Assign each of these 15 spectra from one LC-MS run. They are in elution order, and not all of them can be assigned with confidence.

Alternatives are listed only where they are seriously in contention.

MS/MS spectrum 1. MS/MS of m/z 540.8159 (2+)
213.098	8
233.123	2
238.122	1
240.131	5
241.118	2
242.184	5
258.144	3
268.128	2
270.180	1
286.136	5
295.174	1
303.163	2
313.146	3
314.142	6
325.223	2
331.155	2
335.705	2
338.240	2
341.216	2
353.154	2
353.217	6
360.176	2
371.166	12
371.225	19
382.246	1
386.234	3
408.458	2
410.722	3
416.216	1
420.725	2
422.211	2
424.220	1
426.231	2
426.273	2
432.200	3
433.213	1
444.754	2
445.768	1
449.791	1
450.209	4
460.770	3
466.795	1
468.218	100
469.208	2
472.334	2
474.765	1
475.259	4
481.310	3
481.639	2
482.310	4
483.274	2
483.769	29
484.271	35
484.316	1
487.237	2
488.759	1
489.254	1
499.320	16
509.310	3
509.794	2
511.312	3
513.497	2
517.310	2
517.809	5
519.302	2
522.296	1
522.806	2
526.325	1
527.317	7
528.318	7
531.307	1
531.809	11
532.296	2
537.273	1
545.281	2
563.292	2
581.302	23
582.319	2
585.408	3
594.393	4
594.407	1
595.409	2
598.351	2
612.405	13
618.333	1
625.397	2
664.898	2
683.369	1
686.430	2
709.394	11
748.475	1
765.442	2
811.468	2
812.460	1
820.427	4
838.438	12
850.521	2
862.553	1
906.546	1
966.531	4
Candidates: {"IKEKLPGTGH at M+1": 0.99}
Mods: none
Stretches of unproven order: G9-H10
Peak identities:
y_2: 213.10
internal KE-H2O: 240.13
b_2: 242.18
internal KE: 258.14
internal PGTG: 313.15
y_3: 314.14
y_4-H2O: 353.15
b_3-H2O: 353.22
y_4: 371.17
b_3: 371.23
y_8-H2O(2+): 410.72
y_5-H2O: 450.21
y_5: 468.22
y_9-H2O(2+): 474.77
y_9-NH3(2+): 475.26
b_4-H2O: 481.31
y_9(2+): 483.77
y_9(2+) 13C: 484.27
b_4: 499.32
p-H2O(2+): 531.31
p-H2O(2+) 13C: 531.81
y_6-H2O: 563.29
y_6: 581.30
b_5-H2O: 594.39
b_5: 612.41
y_7: 709.39
b_7-H2O: 748.48
y_8-H2O: 820.43
y_8: 838.44
b_9-H2O: 906.55
y_9: 966.53

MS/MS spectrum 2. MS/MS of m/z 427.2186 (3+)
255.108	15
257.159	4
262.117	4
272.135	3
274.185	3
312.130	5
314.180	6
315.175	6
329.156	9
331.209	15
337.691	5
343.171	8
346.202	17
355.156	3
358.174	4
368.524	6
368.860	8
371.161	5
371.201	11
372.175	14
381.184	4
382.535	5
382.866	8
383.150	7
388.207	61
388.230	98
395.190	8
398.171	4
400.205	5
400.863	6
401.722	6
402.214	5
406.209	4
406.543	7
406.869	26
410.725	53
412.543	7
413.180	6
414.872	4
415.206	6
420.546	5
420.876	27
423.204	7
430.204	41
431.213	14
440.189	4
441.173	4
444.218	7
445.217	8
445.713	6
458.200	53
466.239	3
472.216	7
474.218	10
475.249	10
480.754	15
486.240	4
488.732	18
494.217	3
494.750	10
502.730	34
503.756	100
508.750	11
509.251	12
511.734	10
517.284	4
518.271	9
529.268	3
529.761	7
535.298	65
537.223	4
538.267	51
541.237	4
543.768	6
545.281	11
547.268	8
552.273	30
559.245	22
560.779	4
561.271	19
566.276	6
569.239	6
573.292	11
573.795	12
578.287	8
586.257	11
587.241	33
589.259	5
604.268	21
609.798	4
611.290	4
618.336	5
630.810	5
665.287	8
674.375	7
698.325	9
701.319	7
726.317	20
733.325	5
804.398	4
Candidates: {"DRGEERFGGVR at M+2": 0.99}
Mods: none
Stretches of unproven order: V10-R11
Peak identities:
b_2-NH3: 255.11
y_2-NH3: 257.16
internal FGG: 262.12
b_2: 272.14
y_2: 274.19
b_3-NH3: 312.13
y_3-NH3: 314.18
b_3: 329.16
y_3: 331.21
y_6-NH3(2+): 337.69
internal RGE: 343.17
y_6(2+): 346.20
y_4-NH3: 371.20
b_6(2+): 372.18
y_10(3+): 388.21
y_4: 388.23
y_7-H2O(2+): 401.72
y_7-NH3(2+): 402.21
y_7(2+): 410.73
p-H2O(3+): 420.55
p-NH3(3+): 420.88
a_4: 430.20
b_4-H2O: 440.19
b_4-NH3: 441.17
b_7(2+): 445.71
b_4: 458.20
y_8-H2O(2+): 466.24
internal RGEE: 472.22
b_8(2+): 474.22
y_8(2+): 475.25
b_9-NH3(2+): 494.22
y_9-H2O(2+): 494.75
b_9(2+): 502.73
y_9(2+): 503.76
y_5-NH3: 518.27
y_5: 535.30
a_5: 559.25
y_10-NH3(2+): 573.29
y_10-NH3(2+) 13C: 573.80
b_5: 587.24
y_6-NH3: 674.38
b_6-NH3: 726.32

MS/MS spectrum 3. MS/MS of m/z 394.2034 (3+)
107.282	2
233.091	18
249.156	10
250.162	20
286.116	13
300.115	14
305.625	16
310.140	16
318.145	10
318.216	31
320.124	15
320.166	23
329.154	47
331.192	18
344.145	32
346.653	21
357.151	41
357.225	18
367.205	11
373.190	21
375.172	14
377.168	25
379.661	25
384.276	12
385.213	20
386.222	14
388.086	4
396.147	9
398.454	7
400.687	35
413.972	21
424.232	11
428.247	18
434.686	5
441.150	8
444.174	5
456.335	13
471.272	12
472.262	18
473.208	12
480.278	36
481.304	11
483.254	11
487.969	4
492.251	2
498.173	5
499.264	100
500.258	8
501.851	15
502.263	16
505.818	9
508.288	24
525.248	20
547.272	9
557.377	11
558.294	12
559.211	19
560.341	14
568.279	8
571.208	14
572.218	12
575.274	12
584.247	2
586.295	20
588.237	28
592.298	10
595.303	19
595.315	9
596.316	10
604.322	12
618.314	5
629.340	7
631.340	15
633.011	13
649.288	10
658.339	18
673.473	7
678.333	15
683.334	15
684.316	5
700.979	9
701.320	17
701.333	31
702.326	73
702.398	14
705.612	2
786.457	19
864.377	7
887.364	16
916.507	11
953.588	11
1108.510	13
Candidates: {"LRDGGSDYLGK": 0.99}
Mods: none
Precursor mass error: -0.0 ppm
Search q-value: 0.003
Peptide ends: one end was not made by the enzyme
Stretches of unproven order: L1-D3, L9-K11
Peak identities:
a_3: 357.23
b_3-H2O: 367.21
b_3: 385.21
b_4-H2O: 424.23
y_4: 480.28
b_5: 499.26
y_10-H2O(2+): 525.25
a_6: 558.29
b_6-H2O: 568.28
b_6: 586.30
y_5: 595.30
b_7: 701.32
b_8: 864.38

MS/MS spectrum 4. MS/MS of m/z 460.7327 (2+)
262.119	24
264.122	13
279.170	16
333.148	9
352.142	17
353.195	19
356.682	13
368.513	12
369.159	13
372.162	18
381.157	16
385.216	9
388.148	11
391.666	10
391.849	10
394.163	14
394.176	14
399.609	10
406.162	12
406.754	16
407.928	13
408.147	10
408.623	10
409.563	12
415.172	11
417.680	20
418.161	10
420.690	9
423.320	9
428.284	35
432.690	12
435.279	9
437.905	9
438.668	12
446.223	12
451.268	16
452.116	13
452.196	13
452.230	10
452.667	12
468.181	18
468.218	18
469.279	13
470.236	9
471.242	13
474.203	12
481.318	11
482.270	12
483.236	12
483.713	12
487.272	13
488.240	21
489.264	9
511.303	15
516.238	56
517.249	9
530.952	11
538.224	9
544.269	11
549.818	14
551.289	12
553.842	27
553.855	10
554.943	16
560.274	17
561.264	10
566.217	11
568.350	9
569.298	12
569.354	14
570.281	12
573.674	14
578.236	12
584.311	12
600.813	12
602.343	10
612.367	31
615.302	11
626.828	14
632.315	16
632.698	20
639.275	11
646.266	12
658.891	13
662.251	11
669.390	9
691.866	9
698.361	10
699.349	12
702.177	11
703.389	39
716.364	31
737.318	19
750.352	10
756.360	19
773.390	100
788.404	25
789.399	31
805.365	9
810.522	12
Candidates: {"FGGVRDVGN": 0.99}
Mods: none
Precursor mass error: -0.4 ppm
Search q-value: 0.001
Peptide ends: one end was not made by the enzyme
Stretches of unproven order: R5-D6, V7-G8
Peak identities:
b_3: 262.12
y_5: 560.27
b_6: 632.32
y_7-H2O: 698.36
y_7: 716.36
y_8-NH3: 756.36
y_8: 773.39
b_8: 788.40

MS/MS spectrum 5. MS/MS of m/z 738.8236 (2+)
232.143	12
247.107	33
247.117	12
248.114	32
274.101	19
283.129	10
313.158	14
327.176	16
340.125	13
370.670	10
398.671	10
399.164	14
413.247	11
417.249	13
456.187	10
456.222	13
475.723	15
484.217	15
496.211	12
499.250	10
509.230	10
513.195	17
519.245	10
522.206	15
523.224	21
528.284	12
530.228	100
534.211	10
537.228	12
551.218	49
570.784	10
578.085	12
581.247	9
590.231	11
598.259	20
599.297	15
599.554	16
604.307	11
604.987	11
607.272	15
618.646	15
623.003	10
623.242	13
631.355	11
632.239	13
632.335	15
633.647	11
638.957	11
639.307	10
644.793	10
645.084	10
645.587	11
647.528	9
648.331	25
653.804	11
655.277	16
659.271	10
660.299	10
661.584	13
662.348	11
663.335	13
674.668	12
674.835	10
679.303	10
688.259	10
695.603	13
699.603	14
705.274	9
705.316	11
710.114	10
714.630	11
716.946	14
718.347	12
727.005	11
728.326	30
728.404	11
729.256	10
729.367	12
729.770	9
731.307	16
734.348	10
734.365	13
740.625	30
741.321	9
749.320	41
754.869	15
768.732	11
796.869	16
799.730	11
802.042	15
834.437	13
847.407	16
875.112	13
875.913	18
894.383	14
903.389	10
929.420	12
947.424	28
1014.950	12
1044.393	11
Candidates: {"HSDPNPTPTPGEPM": 0.90}
Mods: none
Precursor mass error: -1.7 ppm
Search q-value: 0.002
Peptide ends: one end was not made by the enzyme
Stretches of unproven order: H1-D3, P4-N5, P6-T7, P8-T9, P10-E12, P13-M14
Peak identities:
y_2: 247.11
b_3: 340.13
a_5: 523.22
y_5: 530.23
b_5: 551.22
y_7: 728.33
b_7-H2O: 731.31
b_7: 749.32
b_9-H2O: 929.42
b_9: 947.42

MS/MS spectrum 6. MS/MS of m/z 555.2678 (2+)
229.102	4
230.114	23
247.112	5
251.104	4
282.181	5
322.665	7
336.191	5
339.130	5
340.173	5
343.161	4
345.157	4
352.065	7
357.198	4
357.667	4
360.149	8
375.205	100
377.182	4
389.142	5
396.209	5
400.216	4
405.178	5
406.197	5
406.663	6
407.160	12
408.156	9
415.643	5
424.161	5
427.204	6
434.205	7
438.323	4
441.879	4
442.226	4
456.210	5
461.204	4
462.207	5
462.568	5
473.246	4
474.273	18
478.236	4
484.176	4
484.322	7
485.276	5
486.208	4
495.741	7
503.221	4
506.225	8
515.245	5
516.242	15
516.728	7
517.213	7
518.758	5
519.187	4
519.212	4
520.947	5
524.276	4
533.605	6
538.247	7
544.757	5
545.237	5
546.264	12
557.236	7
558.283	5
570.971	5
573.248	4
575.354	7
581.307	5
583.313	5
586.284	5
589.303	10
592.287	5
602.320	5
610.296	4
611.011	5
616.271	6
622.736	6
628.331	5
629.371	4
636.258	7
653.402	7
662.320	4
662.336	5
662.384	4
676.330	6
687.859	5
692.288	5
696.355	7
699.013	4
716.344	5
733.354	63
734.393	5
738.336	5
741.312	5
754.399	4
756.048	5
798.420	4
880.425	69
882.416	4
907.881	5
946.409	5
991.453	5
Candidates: {"TQFGSDVPMK": 0.99}
Mods: none
Precursor mass error: -1.1 ppm
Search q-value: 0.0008
Peptide ends: one end was not made by the enzyme
Stretches of unproven order: T1-Q2, P8-K10
Peak identities:
internal PM: 229.10
b_2: 230.11
y_3-H2O: 357.20
b_3-NH3: 360.15
y_3: 375.21
b_3: 377.18
b_4: 434.21
y_4: 474.27
y_9-H2O(2+): 495.74
b_5-H2O: 503.22
p-H2O(2+): 546.26
y_5: 589.30
b_6: 636.26
y_6: 676.33
y_7: 733.35
y_8: 880.43
b_9-NH3: 946.41
y_9-NH3: 991.45

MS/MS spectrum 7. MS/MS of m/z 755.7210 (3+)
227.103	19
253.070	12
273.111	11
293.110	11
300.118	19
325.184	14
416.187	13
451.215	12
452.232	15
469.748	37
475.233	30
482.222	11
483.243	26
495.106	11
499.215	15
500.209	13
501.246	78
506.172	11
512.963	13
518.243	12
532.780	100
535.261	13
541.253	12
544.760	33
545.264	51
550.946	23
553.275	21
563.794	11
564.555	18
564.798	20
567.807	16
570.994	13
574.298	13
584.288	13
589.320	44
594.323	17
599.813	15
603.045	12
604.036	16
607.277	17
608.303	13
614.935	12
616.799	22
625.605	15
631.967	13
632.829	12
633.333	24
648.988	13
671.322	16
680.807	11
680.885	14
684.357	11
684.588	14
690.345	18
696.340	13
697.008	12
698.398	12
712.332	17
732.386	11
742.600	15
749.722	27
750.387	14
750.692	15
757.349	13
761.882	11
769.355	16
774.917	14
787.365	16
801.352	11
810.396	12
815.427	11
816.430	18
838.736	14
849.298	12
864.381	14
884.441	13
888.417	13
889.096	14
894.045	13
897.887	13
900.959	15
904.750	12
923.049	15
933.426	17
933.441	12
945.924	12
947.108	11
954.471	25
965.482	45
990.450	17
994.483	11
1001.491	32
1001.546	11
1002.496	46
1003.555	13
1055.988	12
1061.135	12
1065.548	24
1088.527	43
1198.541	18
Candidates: {"ANWKPGDPVVISPDVTNEQAK": 0.90}
Mods: none
Precursor mass error: -1.1 ppm
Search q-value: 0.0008
Peptide ends: one end was not made by the enzyme
Stretches of unproven order: A1-D7, P8-V9, P13-V15, T16-K21
Peak identities:
internal SPD: 300.12
b_9(2+): 483.24
y_9(2+): 501.25
b_10(2+): 532.78
y_10(2+): 544.76
b_11(2+): 589.32
b_12(2+): 632.83
y_6: 690.35
p-H2O(3+): 749.72
b_7: 769.36
b_9: 965.48
y_9: 1001.49
y_10: 1088.53

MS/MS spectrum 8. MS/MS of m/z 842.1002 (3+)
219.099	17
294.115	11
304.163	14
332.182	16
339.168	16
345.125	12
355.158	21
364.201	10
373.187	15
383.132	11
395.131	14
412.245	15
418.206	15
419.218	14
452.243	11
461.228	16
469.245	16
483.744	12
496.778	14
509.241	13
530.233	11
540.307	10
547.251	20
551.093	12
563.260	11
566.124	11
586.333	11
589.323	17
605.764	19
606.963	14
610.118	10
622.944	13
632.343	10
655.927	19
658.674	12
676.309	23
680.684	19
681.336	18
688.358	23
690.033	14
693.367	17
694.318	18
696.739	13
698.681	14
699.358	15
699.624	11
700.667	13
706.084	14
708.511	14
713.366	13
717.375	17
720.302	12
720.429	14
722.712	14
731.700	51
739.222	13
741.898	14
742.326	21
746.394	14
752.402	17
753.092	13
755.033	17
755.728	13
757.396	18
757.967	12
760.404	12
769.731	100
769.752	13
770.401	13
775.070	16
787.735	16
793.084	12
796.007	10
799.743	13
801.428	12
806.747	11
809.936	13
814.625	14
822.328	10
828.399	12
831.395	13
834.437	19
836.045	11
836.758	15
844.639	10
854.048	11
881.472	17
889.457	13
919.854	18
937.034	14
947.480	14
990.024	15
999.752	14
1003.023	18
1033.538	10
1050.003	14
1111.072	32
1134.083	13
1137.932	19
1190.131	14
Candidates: {"FGVNEFVNPKEHDKPVQQVIAE": 0.85}
Mods: none
Precursor mass error: +1.2 ppm
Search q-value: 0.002
Peptide ends: one end was not made by the enzyme
Stretches of unproven order: F1-V3, V7-E11, H12-V19, A21-E22
Peak identities:
y_2: 219.10
b_3: 304.16
y_3: 332.18
b_4: 418.21
b_5-NH3: 530.23
b_5: 547.25
y_11(2+): 632.34
b_6-H2O: 676.31
y_12-NH3(2+): 688.36
b_6: 694.32
y_13-NH3(2+): 752.40
y_19(2+): 1111.07

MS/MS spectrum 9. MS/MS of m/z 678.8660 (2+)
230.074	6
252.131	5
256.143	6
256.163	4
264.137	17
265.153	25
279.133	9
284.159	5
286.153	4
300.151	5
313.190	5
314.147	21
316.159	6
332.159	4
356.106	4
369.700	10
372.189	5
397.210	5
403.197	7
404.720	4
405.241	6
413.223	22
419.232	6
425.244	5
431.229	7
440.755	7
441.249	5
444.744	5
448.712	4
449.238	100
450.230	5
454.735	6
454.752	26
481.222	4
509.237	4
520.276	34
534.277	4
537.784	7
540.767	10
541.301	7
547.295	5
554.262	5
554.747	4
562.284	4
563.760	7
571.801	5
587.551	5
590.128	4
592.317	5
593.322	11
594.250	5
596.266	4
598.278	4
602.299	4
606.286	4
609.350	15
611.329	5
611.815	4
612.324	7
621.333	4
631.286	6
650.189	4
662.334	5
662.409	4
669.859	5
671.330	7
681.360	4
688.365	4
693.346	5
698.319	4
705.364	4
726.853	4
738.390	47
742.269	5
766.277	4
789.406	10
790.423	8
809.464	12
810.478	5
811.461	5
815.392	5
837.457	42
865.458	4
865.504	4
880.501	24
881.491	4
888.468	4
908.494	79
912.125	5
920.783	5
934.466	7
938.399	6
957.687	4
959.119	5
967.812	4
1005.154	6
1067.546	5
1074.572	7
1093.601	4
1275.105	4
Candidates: {"RAGQPVEVAPSFV": 0.99}
Mods: none
Precursor mass error: -1.7 ppm
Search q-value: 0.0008
Peptide ends: one end was not made by the enzyme
Stretches of unproven order: R1-Q4, P5-V6, P10-S11, F12-V13
Peak identities:
y_2: 265.15
internal PSF: 332.16
b_7(2+): 369.70
internal EVAP: 397.21
internal APSF: 403.20
b_4: 413.22
b_8(2+): 419.23
y_4-H2O: 431.23
y_4: 449.24
b_9(2+): 454.75
y_5: 520.28
b_11-H2O(2+): 537.78
b_6-NH3: 592.32
b_6: 609.35
b_12-H2O(2+): 611.33
b_12-NH3(2+): 611.82
p-H2O(2+): 669.86
b_7: 738.39
a_8: 809.46
b_8: 837.46
a_9: 880.50
b_9: 908.49
b_11-H2O: 1074.57

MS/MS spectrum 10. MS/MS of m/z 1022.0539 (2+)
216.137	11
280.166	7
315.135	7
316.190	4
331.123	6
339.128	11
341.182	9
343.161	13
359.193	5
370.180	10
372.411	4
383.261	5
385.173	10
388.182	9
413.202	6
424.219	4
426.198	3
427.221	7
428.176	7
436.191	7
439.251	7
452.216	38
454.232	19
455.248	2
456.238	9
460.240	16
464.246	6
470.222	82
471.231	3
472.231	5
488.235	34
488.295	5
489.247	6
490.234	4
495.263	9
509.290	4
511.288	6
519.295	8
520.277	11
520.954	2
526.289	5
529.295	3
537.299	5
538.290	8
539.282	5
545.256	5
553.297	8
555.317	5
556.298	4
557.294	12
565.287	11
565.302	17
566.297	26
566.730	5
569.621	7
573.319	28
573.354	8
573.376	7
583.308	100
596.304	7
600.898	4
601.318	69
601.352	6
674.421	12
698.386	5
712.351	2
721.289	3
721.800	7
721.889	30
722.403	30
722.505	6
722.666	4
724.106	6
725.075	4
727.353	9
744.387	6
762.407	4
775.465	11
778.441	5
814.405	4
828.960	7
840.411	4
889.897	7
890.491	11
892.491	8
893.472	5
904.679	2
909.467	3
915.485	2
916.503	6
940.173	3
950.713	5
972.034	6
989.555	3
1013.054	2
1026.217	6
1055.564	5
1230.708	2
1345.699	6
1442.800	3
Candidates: {"TIGDTIPDLQVDTTQGKIK": 0.99}
Mods: none
Precursor mass error: +1.8 ppm
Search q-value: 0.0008
Peptide ends: one end was not made by the enzyme
Stretches of unproven order: T1-D4, P7-D8, L9-Q10, Q15-K19
Peak identities:
internal QVD: 343.16
internal TTQG: 388.18
internal DTIP: 427.22
internal PDLQ: 454.23
a_5: 460.24
b_5-H2O: 470.22
b_5: 488.24
internal PDLQV: 553.30
y_5: 573.38
b_6-H2O: 583.31
b_6: 601.32
y_6: 674.42
y_13(2+): 721.89
y_7: 775.47
y_14(2+): 778.44
y_15(2+): 828.96
y_8: 890.49
y_9: 989.56
p-H2O(2+): 1013.05
y_11: 1230.71
y_13: 1442.80

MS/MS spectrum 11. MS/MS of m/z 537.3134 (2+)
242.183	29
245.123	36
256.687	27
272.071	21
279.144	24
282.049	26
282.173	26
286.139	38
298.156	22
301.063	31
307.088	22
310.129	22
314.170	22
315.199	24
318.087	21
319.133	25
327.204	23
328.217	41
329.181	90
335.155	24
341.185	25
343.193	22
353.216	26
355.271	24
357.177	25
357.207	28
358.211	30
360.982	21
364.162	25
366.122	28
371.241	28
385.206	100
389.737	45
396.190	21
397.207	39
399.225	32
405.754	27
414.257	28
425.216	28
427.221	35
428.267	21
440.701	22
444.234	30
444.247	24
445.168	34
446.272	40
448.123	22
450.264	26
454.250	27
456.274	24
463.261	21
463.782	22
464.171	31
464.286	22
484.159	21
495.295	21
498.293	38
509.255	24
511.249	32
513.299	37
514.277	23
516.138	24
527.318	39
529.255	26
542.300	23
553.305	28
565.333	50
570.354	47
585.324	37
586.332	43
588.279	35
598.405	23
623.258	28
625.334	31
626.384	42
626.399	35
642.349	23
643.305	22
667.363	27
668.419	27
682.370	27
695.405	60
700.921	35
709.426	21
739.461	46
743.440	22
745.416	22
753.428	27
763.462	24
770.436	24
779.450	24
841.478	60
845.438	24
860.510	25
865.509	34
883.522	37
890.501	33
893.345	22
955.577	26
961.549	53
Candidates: {"IKIGDVLSGAT": 0.85}
Mods: none
Precursor mass error: -0.5 ppm
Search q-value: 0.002
Peptide ends: one end was not made by the enzyme
Stretches of unproven order: I1-K2, G4-D5, S8-G9, A10-T11
Peak identities:
b_2: 242.18
y_4: 335.16
b_3: 355.27
b_5: 527.32
b_6: 626.38
b_7: 739.46
b_9-H2O: 865.51
b_9: 883.52

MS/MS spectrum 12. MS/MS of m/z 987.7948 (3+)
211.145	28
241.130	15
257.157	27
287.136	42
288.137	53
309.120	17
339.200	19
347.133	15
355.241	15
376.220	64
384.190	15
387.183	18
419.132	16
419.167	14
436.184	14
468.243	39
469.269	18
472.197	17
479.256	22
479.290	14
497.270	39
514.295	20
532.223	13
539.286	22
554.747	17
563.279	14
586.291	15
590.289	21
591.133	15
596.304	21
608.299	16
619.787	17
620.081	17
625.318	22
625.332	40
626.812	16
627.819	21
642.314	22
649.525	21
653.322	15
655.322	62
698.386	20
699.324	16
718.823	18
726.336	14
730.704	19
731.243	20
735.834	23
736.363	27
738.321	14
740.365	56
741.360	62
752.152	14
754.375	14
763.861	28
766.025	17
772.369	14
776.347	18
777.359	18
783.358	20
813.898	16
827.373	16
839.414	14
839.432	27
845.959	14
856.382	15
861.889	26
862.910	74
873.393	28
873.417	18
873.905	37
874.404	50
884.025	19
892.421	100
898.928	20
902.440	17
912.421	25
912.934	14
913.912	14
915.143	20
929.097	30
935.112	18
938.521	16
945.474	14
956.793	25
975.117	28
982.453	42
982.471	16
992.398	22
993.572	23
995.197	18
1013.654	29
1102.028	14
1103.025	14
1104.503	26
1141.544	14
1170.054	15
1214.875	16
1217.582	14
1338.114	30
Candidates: {"ASQPLQEGEYIPTSEGIGENVSNYTQK and a sodium ion in place of a proton (+21.982 Da), position not fixed by the fragments": 0.90}
Peak identities:
b_3: 287.14
y_3: 376.22
b_4: 384.19
internal PLQE: 468.24
b_5-H2O: 479.26
b_5: 497.27
y_4: 539.29
b_6-NH3: 608.30
b_6: 625.33
y_11(2+): 626.81
y_5: 653.32
y_12(2+): 655.32
b_7-H2O: 736.36
y_6: 740.37
b_7: 754.38
y_15(2+): 813.90
y_7: 839.43
y_24(3+): 892.42
y_25(3+): 935.11
y_20(2+): 1104.50
y_24(2+): 1338.11

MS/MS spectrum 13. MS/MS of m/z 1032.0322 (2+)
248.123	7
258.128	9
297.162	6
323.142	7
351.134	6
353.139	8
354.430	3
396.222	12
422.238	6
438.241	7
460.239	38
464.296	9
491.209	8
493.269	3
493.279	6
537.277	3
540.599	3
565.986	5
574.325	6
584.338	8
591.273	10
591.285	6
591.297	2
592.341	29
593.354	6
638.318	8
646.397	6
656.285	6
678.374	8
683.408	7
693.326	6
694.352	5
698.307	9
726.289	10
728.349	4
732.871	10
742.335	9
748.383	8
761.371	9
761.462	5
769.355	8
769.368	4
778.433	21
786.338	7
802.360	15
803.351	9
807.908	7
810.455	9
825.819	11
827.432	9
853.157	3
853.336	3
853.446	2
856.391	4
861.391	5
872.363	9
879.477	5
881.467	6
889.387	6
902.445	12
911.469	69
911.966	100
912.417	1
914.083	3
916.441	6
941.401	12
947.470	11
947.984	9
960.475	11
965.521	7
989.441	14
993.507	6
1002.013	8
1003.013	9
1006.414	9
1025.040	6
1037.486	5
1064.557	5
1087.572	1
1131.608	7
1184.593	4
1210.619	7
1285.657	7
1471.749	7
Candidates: {"AVAPGPVWTPVQPATMPSEK": 0.90}
Mods: none
Precursor mass error: -2.9 ppm
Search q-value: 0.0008
Peptide ends: one end was not made by the enzyme
Stretches of unproven order: A1-A3, P4-G5, V11-T15, P17-K20
Peak identities:
b_5: 396.22
y_4: 460.24
b_6: 493.28
b_7-H2O: 574.33
y_5: 591.29
b_7: 592.34
b_8: 778.43
b_9: 879.48
y_17-H2O(2+): 902.45
y_17(2+): 911.47
y_17(2+) 13C: 911.97
y_10: 1087.57
y_11: 1184.59
y_12: 1285.66
y_13: 1471.75

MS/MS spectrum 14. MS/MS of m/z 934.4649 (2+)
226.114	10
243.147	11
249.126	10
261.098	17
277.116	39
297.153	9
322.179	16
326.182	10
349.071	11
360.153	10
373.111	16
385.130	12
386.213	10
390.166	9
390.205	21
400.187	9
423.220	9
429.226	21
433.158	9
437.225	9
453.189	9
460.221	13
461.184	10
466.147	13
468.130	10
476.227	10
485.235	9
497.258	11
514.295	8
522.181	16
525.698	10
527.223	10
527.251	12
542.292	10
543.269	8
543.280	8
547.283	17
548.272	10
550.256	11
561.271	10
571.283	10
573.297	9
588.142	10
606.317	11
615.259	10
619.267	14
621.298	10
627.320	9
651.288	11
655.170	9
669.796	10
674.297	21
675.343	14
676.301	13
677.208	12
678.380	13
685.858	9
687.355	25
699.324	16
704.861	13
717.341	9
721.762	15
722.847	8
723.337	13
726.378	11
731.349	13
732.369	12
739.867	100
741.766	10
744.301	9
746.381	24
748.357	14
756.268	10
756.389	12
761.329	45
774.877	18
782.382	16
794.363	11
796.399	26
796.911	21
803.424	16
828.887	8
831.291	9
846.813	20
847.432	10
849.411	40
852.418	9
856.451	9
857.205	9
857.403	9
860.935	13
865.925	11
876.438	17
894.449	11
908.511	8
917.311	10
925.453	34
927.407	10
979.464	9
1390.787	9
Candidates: {"FELPQAYTATAQSVRDA": 0.99}
Mods: none
Precursor mass error: +2.2 ppm
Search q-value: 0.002
Peptide ends: one end was not made by the enzyme
Stretches of unproven order: P4-Q5, A6-Y7, T8-A9, S13-A17
Peak identities:
a_2: 249.13
b_2: 277.12
b_3: 390.21
internal PQAY: 460.22
y_5: 547.28
internal PQAYT: 561.27
y_12(2+): 627.32
y_6: 675.34
y_14-NH3(2+): 731.35
y_14(2+): 739.87
y_7: 746.38
y_15(2+): 796.40
y_8: 847.43
b_7: 849.41
y_16-NH3(2+): 852.42
y_16(2+): 860.94
p-H2O(2+): 925.45

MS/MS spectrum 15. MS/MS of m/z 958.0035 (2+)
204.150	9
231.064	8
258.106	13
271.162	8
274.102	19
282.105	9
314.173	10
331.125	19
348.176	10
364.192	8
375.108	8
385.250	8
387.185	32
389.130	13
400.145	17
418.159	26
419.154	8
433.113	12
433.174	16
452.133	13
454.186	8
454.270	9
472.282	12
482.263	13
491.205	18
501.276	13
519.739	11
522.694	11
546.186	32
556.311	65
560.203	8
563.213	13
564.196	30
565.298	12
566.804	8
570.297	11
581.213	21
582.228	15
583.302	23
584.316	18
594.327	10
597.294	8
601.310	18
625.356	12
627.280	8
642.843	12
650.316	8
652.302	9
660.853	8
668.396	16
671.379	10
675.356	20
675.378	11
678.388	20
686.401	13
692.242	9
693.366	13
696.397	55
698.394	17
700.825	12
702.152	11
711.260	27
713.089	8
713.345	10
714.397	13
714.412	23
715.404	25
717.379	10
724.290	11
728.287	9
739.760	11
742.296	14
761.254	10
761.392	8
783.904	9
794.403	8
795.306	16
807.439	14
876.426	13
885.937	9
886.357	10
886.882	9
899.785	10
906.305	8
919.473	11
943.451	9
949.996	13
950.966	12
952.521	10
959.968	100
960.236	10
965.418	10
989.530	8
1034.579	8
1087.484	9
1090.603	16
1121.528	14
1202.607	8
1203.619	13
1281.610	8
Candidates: {"LTIGDTIPDLQVDTTQGK": 0.50}
Peak identities:
b_4: 385.25
b_5-H2O: 482.26
b_6-H2O: 583.30
b_6: 601.31
b_7-H2O: 696.40
b_7: 714.40
y_15(2+): 794.40
y_8: 876.43
y_9: 989.53

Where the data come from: Endogenous peptides loaded on EvoTips; EvoSep One 30 samples-per-day method on a C18 Endurance column (15 cm), 44 min gradient; timsTOF Pro positive mode with TIMS and PASEF data-dependent acquisition, m/z 100-1700. Instrument | timsTOF Pro.